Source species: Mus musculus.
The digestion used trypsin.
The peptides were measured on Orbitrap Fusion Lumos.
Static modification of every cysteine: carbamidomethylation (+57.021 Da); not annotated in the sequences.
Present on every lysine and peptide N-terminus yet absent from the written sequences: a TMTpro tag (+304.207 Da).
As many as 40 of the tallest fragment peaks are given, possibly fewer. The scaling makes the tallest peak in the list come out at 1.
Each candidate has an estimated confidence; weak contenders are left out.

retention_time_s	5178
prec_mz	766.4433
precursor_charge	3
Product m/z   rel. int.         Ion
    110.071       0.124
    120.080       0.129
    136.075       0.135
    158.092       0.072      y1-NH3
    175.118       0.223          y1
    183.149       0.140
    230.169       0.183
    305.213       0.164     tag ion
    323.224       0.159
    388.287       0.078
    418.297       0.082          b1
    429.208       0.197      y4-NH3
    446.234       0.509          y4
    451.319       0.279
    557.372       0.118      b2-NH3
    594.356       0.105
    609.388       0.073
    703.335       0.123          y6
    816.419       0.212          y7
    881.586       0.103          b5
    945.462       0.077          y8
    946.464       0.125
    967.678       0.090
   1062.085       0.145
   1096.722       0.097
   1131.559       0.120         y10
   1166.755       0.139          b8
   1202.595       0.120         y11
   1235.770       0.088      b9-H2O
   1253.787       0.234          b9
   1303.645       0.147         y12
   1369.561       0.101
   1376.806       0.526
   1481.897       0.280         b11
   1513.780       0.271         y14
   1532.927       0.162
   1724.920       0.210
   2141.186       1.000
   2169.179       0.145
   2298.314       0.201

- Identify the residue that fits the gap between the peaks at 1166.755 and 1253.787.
  The gap equals 87.032 and corresponds to serine (S), which has a residue mass of 87.032.

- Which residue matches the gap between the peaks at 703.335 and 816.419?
  The residue mass of leucine or isoleucine (L/I) is 113.084, which matches the gap of 113.084.

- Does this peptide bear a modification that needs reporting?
  No.

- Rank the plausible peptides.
  LRPIPITASVEIQEPSSR, confident